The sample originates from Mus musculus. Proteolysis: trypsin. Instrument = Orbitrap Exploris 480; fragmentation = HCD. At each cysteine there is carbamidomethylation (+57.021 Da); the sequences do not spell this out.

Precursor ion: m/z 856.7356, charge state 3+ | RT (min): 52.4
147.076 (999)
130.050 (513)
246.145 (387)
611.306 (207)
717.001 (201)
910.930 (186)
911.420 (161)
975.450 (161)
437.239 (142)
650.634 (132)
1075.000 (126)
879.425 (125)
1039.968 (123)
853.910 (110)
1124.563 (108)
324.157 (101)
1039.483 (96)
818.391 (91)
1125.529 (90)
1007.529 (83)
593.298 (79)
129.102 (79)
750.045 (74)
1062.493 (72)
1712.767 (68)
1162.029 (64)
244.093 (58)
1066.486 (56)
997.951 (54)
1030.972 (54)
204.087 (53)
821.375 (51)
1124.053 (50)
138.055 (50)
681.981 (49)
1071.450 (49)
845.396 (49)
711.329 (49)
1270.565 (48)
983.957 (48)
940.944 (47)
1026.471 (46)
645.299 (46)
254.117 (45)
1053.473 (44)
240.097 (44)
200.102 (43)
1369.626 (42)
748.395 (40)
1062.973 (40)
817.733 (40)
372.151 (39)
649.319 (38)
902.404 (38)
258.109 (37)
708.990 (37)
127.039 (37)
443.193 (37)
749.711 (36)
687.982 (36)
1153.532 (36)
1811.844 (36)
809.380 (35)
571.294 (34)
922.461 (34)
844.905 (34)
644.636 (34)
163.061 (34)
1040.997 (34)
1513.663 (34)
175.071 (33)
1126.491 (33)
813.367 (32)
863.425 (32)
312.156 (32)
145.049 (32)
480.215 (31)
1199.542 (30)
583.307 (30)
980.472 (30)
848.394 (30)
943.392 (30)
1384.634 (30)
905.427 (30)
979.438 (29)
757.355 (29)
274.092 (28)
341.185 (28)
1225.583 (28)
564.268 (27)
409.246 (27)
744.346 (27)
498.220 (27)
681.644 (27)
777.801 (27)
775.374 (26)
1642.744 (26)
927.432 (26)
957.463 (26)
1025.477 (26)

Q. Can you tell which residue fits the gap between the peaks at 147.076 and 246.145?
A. For a gap of 99.069, the match is valine (V), with residue mass 99.068.

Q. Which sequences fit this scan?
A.
#1 SSPPELPDVMKPQDSGGSANEQAVQ, probability 0.99

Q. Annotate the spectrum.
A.
mz,ion
130.050,y1-NH3
147.076,y1
175.071,b2
246.145,y2
254.117,b3-H2O
312.156,int(PDV)
324.157,int(PPE)
372.151,int(NEQ)
437.239,int(PPEL)
480.215,b5-H2O
498.220,b5
571.294,int(PDVMK)
583.307,a6
593.298,b6-H2O
611.306,b6
649.319,int(PPELPD)
905.427,b18^2
922.461,b9
940.944,b19^2
979.438,y19^2
997.951,b20^2
1053.473,b10
1062.493,b21^2
1126.491,b22^2
1153.532,b23-NH3^2
1162.029,b23^2

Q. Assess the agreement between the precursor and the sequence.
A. We calculate m/z 856.7343, so the error is +1.6 ppm.

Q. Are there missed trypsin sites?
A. Zero missed sites.

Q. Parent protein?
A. Elongin-B (Elob, P62869), residues 94 to 118.

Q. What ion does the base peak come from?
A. What appears at m/z 147.076 is y1, namely the last residue (Q), charge 1+.